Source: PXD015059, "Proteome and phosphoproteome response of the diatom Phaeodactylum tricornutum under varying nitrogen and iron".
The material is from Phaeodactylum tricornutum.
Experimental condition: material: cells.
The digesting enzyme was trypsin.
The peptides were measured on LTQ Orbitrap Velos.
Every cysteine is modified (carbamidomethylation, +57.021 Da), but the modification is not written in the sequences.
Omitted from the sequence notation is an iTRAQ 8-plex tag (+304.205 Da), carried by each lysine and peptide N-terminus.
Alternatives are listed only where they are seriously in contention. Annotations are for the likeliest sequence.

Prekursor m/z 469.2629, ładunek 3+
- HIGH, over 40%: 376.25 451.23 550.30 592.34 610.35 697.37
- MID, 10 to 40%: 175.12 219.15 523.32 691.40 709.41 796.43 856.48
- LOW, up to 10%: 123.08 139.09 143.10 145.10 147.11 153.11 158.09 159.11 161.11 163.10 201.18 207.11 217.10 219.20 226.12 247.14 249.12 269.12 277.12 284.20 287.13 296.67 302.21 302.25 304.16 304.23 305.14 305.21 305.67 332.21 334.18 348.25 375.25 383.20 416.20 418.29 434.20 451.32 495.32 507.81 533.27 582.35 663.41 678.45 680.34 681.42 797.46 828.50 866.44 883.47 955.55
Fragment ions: 175.12 = y1, 304.16 = y2, 451.23 = y3, 226.12 = y3(2+), 550.30 = y4, 697.37 = y5, 796.43 = y6, 883.47 = y7, 376.25 = b1, 523.32 = b2, 610.35 = b3, 709.41 = b4, 856.48 = b5, 955.55 = b6, 158.09 = y1-NH3, 287.13 = y2-NH3, 434.20 = y3-NH3, 533.27 = y4-NH3, 680.34 = y5-NH3, 866.44 = y7-NH3, 592.34 = b3-H2O, 691.40 = b4-H2O, 348.25 = a1, 495.32 = a2, 582.35 = a3, 681.42 = a4, 219.15 = VF-CO internal, 247.14 = VF internal, 249.12 = FE-CO internal, 277.12 = FE internal, 334.18 = FSV internal
Assignment: AFSVFVFER
Certainty: firm
Next best: none
Formula: C61[13C]7H100N15[15N]O16
Theoretical neutral mass: 1404.7708 Da
From protein: Isopentenyl-diphosphate Delta-isomerase (PTTT1_LOCUS10168, A0A8J9S107)
Position in protein: 61-69
Measured neutral mass: 1404.767 Da
Residues the ladder does not order: none